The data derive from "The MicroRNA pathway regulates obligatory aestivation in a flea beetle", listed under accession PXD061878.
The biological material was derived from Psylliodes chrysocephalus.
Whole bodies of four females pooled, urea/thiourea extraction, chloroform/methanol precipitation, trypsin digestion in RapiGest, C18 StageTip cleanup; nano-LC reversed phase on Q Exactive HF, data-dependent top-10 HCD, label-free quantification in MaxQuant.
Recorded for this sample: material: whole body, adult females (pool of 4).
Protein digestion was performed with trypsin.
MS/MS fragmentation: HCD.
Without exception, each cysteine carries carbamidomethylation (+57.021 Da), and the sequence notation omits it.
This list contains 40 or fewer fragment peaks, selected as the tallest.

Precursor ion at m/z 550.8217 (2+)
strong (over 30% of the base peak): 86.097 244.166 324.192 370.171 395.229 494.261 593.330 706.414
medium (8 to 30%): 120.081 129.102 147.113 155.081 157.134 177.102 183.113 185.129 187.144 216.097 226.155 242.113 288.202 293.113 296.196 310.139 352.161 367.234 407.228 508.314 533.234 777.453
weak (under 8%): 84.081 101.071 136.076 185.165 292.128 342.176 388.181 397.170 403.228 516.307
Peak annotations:
m/z 84.08: Imm-K-NH3
m/z 86.10: Imm-L/I
m/z 101.07: Imm-Q
m/z 129.10: y1-H2O
m/z 136.08: Imm-Y
m/z 147.11: y1
m/z 157.13: int. LA-CO
m/z 183.11: a2
m/z 185.13: int. LA
m/z 226.16: y2-H2O
m/z 244.17: y2
m/z 296.20: a3
m/z 324.19: b3
m/z 367.23: a4
m/z 395.23: b4
m/z 407.23: y3
m/z 494.26: y4
m/z 508.31: b5
m/z 593.33: y5
m/z 706.41: y6
m/z 777.45: y7
Leading candidate: [Gln->pyro-Glu]-QVLALVSYPK (almost certain, 99%)
Chemical formula: C53H85N11O14
Monoisotopic mass: 1099.6277 Da
Precursor error: +1.0 ppm
Matched intensity: 75%
Bonds covered: 7 of 9
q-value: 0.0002
Observed mass: 1099.629 Da
Order not fixed by the main ion series: Q1-L3